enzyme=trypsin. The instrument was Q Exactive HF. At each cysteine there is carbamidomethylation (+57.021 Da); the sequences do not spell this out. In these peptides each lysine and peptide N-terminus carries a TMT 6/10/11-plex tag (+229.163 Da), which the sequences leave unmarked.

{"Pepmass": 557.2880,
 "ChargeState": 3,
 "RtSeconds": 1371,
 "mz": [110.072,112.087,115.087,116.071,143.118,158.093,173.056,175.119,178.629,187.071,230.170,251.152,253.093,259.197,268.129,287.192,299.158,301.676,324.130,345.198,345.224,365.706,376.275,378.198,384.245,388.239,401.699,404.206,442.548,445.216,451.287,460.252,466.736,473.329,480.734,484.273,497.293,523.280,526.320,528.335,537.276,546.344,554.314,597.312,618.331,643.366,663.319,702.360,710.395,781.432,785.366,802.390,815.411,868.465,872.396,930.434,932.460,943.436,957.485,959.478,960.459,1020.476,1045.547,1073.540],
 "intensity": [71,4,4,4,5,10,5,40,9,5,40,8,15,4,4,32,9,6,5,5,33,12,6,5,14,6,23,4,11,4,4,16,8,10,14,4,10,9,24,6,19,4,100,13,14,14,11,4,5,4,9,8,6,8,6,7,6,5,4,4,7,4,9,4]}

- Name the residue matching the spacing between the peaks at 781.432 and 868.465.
  It works out to 87.033, which fits serine (S) (residue mass 87.032).

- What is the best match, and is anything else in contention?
  DREGDSALHDAVR (prob. 0.99)

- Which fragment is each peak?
  110.072 Imm-H | 112.087 Imm-R-17 | 158.093 y1-17 | 173.056 GD internal | 175.119 y1 | 187.071 EG internal | 230.170 whole tag | 251.152 b2(2+) | 253.093 HD internal | 299.158 y5(2+) | 324.130 HDA internal | 345.198 b1 | 345.224 y3 | 401.699 b5(2+) | 445.216 b6(2+) | 460.252 y4 | 480.734 b7(2+) | 484.273 b2-17 | 537.276 b8(2+) | 597.312 y5 | 663.319 b10(2+) | 710.395 y6 | 781.432 y7 | 785.366 b5-17 | 802.390 b5 | 868.465 y8 | 872.396 b6-17 | 932.460 a7 | 943.436 b7-17 | 960.459 b7 | 1045.547 a8 | 1073.540 b8